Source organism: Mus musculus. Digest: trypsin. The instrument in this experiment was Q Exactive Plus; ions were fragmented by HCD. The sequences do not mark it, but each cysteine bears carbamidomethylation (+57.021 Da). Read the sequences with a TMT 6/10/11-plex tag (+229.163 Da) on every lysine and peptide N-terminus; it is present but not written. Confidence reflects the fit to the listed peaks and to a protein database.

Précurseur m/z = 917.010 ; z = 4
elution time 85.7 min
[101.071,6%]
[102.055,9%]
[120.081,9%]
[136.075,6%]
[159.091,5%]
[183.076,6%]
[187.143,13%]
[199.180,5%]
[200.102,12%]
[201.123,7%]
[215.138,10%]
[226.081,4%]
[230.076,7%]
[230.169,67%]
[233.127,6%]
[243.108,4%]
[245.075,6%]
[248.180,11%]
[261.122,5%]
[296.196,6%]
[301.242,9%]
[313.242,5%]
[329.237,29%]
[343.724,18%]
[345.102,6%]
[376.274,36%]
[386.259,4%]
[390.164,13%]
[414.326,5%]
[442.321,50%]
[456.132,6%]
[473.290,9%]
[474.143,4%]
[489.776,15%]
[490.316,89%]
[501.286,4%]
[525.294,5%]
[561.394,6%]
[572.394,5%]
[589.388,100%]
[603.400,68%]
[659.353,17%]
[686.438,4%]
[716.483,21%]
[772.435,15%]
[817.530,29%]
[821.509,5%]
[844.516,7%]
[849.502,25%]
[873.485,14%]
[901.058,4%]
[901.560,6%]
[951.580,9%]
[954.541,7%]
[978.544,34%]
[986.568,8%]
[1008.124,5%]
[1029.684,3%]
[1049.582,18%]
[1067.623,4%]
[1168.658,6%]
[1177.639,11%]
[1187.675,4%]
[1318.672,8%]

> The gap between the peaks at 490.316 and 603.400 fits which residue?
The gap amounts to 113.084; the matching residue is leucine or isoleucine (L/I) at residue mass 113.084.

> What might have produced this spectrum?
VIFPYEAQNDDELTIKEGDIVTLINK
Assignment confidence: 0.99
Competing matches: nothing close

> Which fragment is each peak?
y1	376.274
y2	490.316
y3	603.400
y4	716.483
y5	817.530
y7	1029.684
y11(2+)	844.516
y12(2+)	901.058
y13(2+)	951.580
y14(2+)	1008.124
y17(2+)	1187.675
b1	329.237
b2	442.321
b3	589.388
b4	686.438
b5	849.502
b6	978.544
b7	1049.582
b8	1177.639
b19(2+)	1318.672
y2-17	473.290
a1	301.242
a2	414.326
a3	561.394
a5	821.509
internal LT-28	187.143
internal AQ	200.102
internal VT	201.123
internal LT	215.138
internal ND	230.076
internal PY-28	233.127
internal QN	243.108
internal DE	245.075
internal PY	261.122
internal NDD	345.102
internal PYE	390.164
internal NDDE	474.143
internal TIK	572.394
internal KEGD	659.353
immonium Q	101.071
immonium E	102.055
immonium F	120.081
immonium Y	136.075
tag ion	230.169
y12(2+)+i	901.560

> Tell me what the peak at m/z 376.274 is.
That's y1 at m/z 376.274, in other words the last residue (K), charge 1+.

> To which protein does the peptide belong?
SH3 domain-containing kinase-binding protein 1 (Sh3kbp1, Q8R550), residues 318 to 343.

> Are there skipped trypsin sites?
1, on the C-terminal side of K16.

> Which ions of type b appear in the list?
b1, b2, b3, b4, b5, b6, b7, b8 and b19.